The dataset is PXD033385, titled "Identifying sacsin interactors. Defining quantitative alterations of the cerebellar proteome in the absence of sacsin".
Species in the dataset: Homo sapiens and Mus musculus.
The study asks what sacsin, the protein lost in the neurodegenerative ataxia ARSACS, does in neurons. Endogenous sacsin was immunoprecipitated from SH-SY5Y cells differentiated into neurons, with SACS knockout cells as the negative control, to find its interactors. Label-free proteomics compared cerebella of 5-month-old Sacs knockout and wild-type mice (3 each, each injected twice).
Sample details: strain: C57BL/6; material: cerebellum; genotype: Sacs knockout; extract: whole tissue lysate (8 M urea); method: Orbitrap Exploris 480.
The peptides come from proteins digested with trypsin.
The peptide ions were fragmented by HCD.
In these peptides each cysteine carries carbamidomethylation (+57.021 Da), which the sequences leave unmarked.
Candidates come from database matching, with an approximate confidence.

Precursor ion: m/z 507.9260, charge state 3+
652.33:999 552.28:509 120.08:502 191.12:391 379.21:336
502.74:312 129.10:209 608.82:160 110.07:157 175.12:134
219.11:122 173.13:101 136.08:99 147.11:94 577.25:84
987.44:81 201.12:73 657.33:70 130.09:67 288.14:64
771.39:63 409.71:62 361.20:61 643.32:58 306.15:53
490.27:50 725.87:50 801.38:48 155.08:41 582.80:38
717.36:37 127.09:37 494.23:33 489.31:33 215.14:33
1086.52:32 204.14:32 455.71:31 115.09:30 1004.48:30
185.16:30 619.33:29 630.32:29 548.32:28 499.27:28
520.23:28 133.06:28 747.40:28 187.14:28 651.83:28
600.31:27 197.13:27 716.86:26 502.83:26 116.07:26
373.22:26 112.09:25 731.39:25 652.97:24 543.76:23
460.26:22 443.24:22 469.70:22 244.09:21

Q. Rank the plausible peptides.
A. AFSLVGETQERER, probability 99%

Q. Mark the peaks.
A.
112.09	imm R-17
120.08	imm F
173.13	internal SL-28
175.12	y1
191.12	a2
201.12	internal SL
219.11	b2
288.14	b3-18
306.15	b3
409.71	y6^2+
443.24	y3-17
460.26	y3
502.74	y8^2+
543.76	y9-17^2+
552.28	y9^2+
608.82	y10^2+
652.33	y11^2+
716.86	y12-18^2+
717.36	y5
725.87	y12^2+
801.38	y6-17
987.44	y8-17
1004.48	y8
1086.52	y9-17

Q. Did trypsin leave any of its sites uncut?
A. Count: 1. Location: after R11.

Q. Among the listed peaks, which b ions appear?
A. b2 and b3.

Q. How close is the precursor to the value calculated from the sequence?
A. The calculated m/z comes out at 507.9267, for an error of -1.4 ppm.